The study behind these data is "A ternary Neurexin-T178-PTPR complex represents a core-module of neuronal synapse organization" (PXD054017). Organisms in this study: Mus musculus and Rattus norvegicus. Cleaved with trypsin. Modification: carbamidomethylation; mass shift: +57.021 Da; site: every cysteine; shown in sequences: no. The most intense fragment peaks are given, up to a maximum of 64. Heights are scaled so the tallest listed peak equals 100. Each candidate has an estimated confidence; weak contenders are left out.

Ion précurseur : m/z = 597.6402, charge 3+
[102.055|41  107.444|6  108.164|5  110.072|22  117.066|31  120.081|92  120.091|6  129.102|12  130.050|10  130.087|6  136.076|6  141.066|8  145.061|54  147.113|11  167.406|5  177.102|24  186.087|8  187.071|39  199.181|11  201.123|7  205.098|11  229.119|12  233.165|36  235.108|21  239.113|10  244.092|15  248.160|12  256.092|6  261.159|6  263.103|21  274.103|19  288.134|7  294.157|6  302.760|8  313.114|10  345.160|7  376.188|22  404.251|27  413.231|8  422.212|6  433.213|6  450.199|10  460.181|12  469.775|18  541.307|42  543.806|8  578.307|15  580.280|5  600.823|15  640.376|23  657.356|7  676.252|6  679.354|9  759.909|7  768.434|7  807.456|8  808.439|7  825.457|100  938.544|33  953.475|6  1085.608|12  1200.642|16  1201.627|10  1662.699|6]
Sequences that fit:
- SGEGFIDFIGQVHK[+27.9949]TK (fairly high)
Formula: C81H123N21O25
Theoretical neutral mass: 1789.8999 Da
Mass error: -0.6 ppm
Share of listed intensity explained: 83%
Cleavages seen: 13 of 15
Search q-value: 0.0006
Neutral mass: 1789.899 Da
Order not shown by the fragments: S1-G2, G4-F5
Peak identities: 102.055: E immonium | 110.072: H immonium | 117.066: a(2) | 120.081: F immonium | 129.102: y(1)-H2O | 130.087: y(1)-NH3 | 145.061: b(2) | 147.113: y(1) | 177.102: internal GF-CO | 186.087: internal GQ | 187.071: internal GE | 201.123: internal ID-CO | 205.098: internal GF | 229.119: internal ID | 233.165: internal FI-CO | 235.108: internal DF-CO | 244.092: internal GEG | 248.160: y(2) | 256.092: b(3)-H2O | 261.159: internal FI | 263.103: internal DF | 274.103: b(3) | 294.157: internal HK[+27.9949] | 313.114: b(4)-H2O | 376.188: internal FID | 404.251: y(3) | 413.231: y(7)++ | 422.212: internal GQVH | 460.181: b(5)-H2O | 469.775: y(8)++ | 541.307: y(4) | 600.823: y(10)++ | 640.376: y(5) | 657.356: y(11)++ | 768.434: y(6) | 807.456: y(7)-H2O | 808.439: y(7)-NH3 | 825.457: y(7) | 938.544: y(8) | 1085.608: y(9) | 1200.642: y(10)